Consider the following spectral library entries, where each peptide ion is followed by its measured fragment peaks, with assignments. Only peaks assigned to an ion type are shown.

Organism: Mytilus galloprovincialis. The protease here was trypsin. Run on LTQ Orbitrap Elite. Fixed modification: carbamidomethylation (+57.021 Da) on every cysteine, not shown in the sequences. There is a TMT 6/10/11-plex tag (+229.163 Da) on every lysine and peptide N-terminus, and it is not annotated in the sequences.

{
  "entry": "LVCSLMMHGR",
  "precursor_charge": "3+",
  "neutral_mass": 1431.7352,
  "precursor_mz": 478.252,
  "mz": [104.052, 110.071, 133.043, 175.119, 185.103, 230.170, 232.140, 315.259, 343.254, 352.172, 369.199, 400.147, 442.323, 483.212, 500.240, 602.354, 614.253, 631.278, 661.389, 671.372, 689.384, 774.470, 802.465, 831.393],
  "intensity": [15, 23, 16, 21, 6, 100, 19, 12, 51, 11, 26, 8, 51, 5, 47, 36, 8, 46, 19, 12, 53, 7, 9, 6],
  "assignment": ["imm M", "imm H", "imm C(cam)", "y1", "y3(2+)", "cleaved tag", "y2", "a1", "b1", "y3-NH3", "y3", "int MMH", "b2", "y4-NH3", "y4", "b3", "y5-NH3", "y5", "a4", "b4-H2O", "b4", "a5", "b5", "y7"]
}
Estimated probability: 0.99

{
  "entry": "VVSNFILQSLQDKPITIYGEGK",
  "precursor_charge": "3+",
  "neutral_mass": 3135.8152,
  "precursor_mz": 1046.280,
  "mz": [120.080, 230.170, 301.243, 312.191, 329.238, 349.149, 376.274, 428.307, 433.297, 448.218, 515.338, 562.339, 601.349, 611.368, 619.359, 629.381, 669.446, 748.454, 776.449, 782.423, 782.481, 861.535, 889.532, 895.509, 996.551, 1002.614, 1130.668, 1206.688, 1217.696],
  "intensity": [6, 100, 24, 4, 34, 5, 6, 20, 15, 4, 14, 6, 3, 3, 19, 26, 3, 16, 38, 18, 2, 4, 22, 8, 16, 18, 9, 33, 4],
  "assignment": ["imm F", "cleaved tag", "a1", "int PIT", "b1", "int SNF", "y1", "b2", "y2", "int VSNF", "b3", "y3", "y4-H2O", "b4-H2O", "y4", "b4", "int KPIT", "a5", "b5", "y5", "y10(2+)", "a6", "b6", "y6", "y7", "b7", "b8", "y9", "b9"]
}
Estimated probability: 0.99